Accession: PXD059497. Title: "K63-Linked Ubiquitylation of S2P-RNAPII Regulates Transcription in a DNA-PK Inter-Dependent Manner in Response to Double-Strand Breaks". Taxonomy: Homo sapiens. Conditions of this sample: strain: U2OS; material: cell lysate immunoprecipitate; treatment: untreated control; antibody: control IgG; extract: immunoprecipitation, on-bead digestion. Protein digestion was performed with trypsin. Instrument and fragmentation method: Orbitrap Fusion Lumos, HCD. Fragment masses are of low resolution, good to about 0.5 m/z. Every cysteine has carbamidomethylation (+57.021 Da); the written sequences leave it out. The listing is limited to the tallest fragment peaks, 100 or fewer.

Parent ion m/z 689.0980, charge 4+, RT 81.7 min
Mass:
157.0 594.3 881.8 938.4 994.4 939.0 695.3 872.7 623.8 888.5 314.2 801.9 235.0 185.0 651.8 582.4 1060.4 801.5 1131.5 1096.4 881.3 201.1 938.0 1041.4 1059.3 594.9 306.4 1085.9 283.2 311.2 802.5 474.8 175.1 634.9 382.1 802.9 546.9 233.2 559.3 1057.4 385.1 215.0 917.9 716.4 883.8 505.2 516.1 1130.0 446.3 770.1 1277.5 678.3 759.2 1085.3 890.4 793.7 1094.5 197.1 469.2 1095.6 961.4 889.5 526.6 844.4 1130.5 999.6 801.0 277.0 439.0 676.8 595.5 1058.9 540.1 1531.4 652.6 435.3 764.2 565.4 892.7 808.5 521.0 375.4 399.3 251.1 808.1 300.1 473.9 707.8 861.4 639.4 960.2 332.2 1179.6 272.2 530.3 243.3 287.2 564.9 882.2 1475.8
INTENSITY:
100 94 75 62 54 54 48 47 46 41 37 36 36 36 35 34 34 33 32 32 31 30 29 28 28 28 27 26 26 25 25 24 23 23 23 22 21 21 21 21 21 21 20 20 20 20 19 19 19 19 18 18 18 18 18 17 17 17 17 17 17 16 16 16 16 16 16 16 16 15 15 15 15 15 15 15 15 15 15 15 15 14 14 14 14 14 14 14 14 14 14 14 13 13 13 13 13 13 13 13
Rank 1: ALFYAAEILCGLEDLHRENTVYR - 0.99
Modified residues: only the fixed ones; Calculated monoisotopic mass: 2752.3643 Da; Precursor mass error: -0.5 ppm; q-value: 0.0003; Measured neutral mass: 2752.363 Da; Stretches of unproven order: A1-L2, G11-L12, L15-Y22
Annotated peaks:
mz,ion
175.1,y1
594.3,y9 2+
651.8,y10 2+
716.4,y11 2+
801.9,y13 2+
881.8,y14 2+
938.4,y15 2+
994.4,y16 2+
1059.3,y17 2+
1094.5,y18 2+
1130.0,y19 2+
185.0,b2
332.2,b3
314.2,b3-H2O
861.4,b8-H2O
157.0,a2 or y1-H2O